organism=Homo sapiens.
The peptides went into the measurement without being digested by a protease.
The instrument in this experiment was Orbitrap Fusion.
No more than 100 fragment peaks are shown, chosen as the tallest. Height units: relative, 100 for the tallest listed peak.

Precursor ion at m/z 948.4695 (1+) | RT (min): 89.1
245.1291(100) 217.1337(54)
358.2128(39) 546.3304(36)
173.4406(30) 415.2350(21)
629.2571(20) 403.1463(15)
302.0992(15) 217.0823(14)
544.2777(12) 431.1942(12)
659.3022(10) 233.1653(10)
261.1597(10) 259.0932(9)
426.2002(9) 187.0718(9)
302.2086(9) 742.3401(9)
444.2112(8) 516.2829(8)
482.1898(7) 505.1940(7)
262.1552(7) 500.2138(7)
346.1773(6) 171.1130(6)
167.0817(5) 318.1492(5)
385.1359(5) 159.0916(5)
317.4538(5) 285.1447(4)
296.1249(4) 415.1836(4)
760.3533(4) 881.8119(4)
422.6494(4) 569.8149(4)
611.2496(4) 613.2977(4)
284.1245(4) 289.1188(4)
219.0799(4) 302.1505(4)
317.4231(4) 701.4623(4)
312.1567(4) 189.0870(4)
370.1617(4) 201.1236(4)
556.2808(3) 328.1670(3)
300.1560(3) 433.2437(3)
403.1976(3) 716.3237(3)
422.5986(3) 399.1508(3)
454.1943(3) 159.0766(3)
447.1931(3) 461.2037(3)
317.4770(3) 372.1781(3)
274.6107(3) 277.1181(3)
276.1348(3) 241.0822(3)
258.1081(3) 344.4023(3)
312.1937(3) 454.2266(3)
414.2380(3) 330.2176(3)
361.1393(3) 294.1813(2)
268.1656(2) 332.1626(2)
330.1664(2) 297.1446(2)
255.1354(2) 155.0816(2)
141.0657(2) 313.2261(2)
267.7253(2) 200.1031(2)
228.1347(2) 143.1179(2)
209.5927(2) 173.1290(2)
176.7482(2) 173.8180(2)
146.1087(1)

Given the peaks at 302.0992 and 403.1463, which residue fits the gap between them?
The gap equals 101.0471 and corresponds to threonine (T), which has a residue mass of 101.0477.

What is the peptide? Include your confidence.
  GEDTPFLGI, firm, 98%

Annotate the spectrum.
546.3304 → y5
629.2571 → b6-H2O
403.1463 → b4
302.0992 → b3
187.0718 → b2
302.2086 → y3
742.3401 → b7-H2O
482.1898 → b5-H2O
171.1130 → y2-H2O
385.1359 → b4-H2O
760.3533 → b7
159.0766 → a2

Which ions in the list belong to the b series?
b2, b3, b4 and b7.

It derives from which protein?
Pro-neuregulin-1, membrane-bound isoform (NRG1, Q02297), residues 583 to 591.